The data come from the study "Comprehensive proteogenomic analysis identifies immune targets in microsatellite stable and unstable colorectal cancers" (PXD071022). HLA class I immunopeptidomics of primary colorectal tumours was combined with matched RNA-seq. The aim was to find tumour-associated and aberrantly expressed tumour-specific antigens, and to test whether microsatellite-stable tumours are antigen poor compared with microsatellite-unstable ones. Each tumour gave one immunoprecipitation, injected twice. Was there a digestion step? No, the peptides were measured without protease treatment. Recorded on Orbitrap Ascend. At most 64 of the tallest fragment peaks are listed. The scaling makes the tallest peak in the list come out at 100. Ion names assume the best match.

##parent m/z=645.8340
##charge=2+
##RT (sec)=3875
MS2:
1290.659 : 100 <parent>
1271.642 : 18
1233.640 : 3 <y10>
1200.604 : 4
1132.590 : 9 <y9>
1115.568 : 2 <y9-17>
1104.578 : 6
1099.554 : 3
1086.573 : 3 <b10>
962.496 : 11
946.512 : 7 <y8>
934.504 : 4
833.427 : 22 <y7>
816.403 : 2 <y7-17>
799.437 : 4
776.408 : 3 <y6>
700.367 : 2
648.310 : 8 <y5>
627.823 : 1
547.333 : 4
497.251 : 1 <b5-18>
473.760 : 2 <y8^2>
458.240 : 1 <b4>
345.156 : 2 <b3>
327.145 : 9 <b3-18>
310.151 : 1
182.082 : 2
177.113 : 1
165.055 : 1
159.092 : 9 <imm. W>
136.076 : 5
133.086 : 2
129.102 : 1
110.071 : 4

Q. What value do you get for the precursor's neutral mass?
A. 1289.653 Da, where the mass equals 2 times (m/z − 1.00728).

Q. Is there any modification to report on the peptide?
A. No, there is none to report.

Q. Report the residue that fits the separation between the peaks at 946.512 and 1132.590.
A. Peak-to-peak difference 186.078; matches tryptophan (W), residue mass 186.079.

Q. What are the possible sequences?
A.
1. GTWIGKGTERW [near certain, 99%]

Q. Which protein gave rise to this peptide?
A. (E3-independent) E2 ubiquitin-conjugating enzyme (UBE2O, Q9C0C9), residues 1045 to 1055.

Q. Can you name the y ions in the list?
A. y5, y6, y7, y8, y9 and y10.

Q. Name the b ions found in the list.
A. b3, b4 and b10.

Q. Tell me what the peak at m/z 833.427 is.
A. mz=833.427; ion=y7; description=the last 7 residues (GKGTERW), charge 1+